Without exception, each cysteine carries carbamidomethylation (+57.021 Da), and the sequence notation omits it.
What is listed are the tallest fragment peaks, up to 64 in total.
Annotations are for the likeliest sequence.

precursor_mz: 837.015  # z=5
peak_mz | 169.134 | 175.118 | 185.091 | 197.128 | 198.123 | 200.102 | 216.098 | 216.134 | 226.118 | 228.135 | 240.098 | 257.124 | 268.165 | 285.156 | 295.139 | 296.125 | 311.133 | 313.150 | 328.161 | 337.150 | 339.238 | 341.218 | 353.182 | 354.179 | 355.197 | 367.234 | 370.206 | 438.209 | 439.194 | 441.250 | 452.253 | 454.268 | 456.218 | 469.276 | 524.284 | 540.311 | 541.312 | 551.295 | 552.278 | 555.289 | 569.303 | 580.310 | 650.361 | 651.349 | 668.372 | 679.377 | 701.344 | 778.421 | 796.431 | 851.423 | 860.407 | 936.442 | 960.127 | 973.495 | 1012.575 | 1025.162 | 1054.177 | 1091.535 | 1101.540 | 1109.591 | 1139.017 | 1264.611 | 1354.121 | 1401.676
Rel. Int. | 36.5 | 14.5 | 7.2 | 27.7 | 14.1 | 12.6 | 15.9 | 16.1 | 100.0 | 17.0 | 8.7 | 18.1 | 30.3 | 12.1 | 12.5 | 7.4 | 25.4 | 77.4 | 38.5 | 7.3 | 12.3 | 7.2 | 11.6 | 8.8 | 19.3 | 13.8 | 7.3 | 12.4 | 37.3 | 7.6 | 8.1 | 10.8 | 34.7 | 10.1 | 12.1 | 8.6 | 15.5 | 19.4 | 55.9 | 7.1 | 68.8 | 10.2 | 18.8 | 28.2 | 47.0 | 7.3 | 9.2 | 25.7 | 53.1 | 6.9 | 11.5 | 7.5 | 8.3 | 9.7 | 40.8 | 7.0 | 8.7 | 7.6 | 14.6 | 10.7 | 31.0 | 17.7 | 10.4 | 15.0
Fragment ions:
int PV-CO	169.134
y1	175.118
int SP	185.091
int PV	197.128
int QP-CO	198.123
b2	200.102
int QS	216.098
int SK	216.134
int QP	226.118
int VQ	228.135
int QQ	257.124
int PVA	268.165
int PQS-H2O	295.139
b3-NH3	311.133
int PQS	313.150
b3	328.161
int QIV	341.218
int QPQ	354.179
int SPVA	355.197
int PVAV	367.234
int QQI	370.206
b4-H2O	438.209
b4-NH3	439.194
int PVAVS	454.268
b4	456.218
int QQIV	469.276
a5	541.312
b5-H2O	551.295
b5-NH3	552.278
b5	569.303
int PQSPVA	580.310
b6-H2O	650.361
b6-NH3	651.349
b6	668.372
y10^2	701.344
b7-H2O	778.421
b7	796.431
y6	860.407
y7	973.495
y26^3	1025.162
y27^3	1054.177
b10-NH3	1091.535
y8	1101.540
y18^2	1139.017
y9	1264.611
y22^2	1354.121
y10	1401.676
Likeliest peptide: QAQQIVQPQSPVAVSQSKPGCFDNGKHYQINQQWER (prob. 90%)
Formula: C181H278N56O57S; Calculated monoisotopic mass: 4180.0297 Da; Share of listed intensity explained: 86%; Bonds covered: 16 of 35; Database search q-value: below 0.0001; Protein match: Fibronectin (Fn1, P11276); Protein's organism: Mus musculus; Measured neutral mass: 4180.039 Da; Stretches of unproven order: Q1-A2, P8-Q9, P11-V14, S15-K18, P19-K26, N31-E35

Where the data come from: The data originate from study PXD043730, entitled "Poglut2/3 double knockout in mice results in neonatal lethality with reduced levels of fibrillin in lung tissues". Sample organism: Mus musculus. The peptides result from digestion with trypsin. Recorded with HCD fragmentation (instrument: Q Exactive).